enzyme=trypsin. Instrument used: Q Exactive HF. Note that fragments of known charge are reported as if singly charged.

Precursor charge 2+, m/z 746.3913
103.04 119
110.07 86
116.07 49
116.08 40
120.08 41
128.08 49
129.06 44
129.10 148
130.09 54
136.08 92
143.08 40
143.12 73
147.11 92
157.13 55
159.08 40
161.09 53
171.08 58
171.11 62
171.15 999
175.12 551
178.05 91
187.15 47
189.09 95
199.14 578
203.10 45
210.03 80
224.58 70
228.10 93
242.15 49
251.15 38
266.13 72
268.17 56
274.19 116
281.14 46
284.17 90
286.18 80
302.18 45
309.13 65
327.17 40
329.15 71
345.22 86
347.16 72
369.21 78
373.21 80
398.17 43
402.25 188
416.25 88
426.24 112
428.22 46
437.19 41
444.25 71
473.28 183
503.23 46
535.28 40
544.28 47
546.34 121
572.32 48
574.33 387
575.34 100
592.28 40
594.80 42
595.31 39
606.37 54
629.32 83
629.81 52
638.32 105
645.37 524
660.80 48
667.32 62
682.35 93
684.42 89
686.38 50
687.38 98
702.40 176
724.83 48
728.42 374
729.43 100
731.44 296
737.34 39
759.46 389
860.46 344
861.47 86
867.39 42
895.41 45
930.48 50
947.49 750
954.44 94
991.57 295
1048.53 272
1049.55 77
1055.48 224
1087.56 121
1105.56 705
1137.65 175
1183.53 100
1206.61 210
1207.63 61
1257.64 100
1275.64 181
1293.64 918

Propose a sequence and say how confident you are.
VVSTGTSNTATAGAVR (firm)

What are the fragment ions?
171.15 a2; 1293.64 y14; 947.49 y10; 1105.56 y12; 199.14 b2; 175.12 y1; 645.37 y7; 574.33 y6; 728.42 y8-H2O; 860.46 y9; 1048.53 y11; 1206.61 y13; 402.25 y4; 473.28 y5; 1275.64 y14-H2O; 1087.56 y12-H2O; 274.19 y2; 426.24 b5-H2O; 638.32 y14-H2O++; 189.09 internal-ST; 416.25 a5; 286.18 b3; 369.21 b4-H2O; 143.12 internal-AV-CO; 444.25 b5; 171.11 internal-AV; 171.08 internal-ST-H2O; 268.17 b3-H2O; 161.09 internal-ST-CO; 544.28 y12-H2O++; 594.80 y13-H2O++; 159.08 internal-TG